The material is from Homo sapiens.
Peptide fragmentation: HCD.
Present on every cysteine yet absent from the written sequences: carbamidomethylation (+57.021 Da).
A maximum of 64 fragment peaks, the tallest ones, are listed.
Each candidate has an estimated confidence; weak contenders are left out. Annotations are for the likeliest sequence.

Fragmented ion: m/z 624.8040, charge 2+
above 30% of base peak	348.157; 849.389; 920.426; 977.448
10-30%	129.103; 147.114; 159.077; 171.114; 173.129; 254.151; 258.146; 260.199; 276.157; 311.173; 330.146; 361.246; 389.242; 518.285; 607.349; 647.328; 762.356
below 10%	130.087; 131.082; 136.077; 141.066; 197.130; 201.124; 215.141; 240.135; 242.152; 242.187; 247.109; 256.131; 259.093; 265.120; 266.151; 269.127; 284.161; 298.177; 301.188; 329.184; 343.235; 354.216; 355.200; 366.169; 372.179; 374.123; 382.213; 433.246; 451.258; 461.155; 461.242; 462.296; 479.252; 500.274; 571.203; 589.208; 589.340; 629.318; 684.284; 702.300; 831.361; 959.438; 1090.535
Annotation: y1 147.114 | y2 276.157 | y3 389.242 | y4 518.285 | y5 647.328 | y6 762.356 | y7 849.389 | y8 920.426 | y9 977.448 | y10 1090.535 | b2 159.077 | b4 329.184 | y1-H2O 129.103 | y1-NH3 130.087 | y2-H2O 258.146 | y4-H2O 500.274 | y5-H2O 629.318 | y9-H2O 959.438 | b2-H2O 141.066 | b3-H2O 254.151 | b4-H2O 311.173 | b5-H2O 382.213 | a2 131.082 | a4 301.188 | int. LG 171.114 | int. SL-CO 173.129 | int. SL 201.124 | int. LGA 242.152 | int. EE 259.093 | int. EEI 372.179 | int. DEE 374.123 | int. SDEE 461.155
Assignment: ASLGASDEEIEK - high, 99%
Mods: none
Elemental formula: C51H85N13O23
Calculated mass: 1247.5881 Da
Bond coverage: 10 of 11
Source protein: Tyrosine 3-monooxygenase (TH, P07101)
Order not shown by the fragments: A1-S2